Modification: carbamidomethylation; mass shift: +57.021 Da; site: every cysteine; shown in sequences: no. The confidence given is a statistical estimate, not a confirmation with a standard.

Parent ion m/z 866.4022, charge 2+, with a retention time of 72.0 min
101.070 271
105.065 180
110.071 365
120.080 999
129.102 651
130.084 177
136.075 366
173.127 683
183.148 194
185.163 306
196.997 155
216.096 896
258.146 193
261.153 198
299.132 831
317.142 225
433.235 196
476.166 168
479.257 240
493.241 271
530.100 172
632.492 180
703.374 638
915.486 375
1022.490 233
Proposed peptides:
1) SQTVFM(ox)GDFPLMTNK: fairly high
Molecular formula: C76H118N18O24S2
Theoretical neutral mass: 1730.8008 Da
Share of listed intensity explained: 59%
Cleavages seen: 6 of 14
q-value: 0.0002
Protein's organism: Streptomyces coelicolor
Fragment ions: 120.080 = immonium F, 216.096 = b2, 299.132 = b3-H2O, 129.102 = y1-H2O, 703.374 = y6, 101.070 = immonium Q, 493.241 = y4, 1022.490 = y9, 317.142 = b3, 261.153 = y2, 130.084 = y1-NH3

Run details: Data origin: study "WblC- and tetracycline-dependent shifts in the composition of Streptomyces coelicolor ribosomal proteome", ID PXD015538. This sample is of Streptomyces coelicolor A3(2) origin. YEME cultures treated with 0.25 µg/ml tetracycline for 2 h; 70S ribosomes purified by sucrose gradient, urea denatured, reduced, alkylated, trypsin digested, C18 cleaned; nanoLC C18 100 min gradient, Q Exactive HCD, label-free quantification in MaxQuant. Proteins were digested with trypsin. Spectra from Q Exactive, fragmentation method HCD.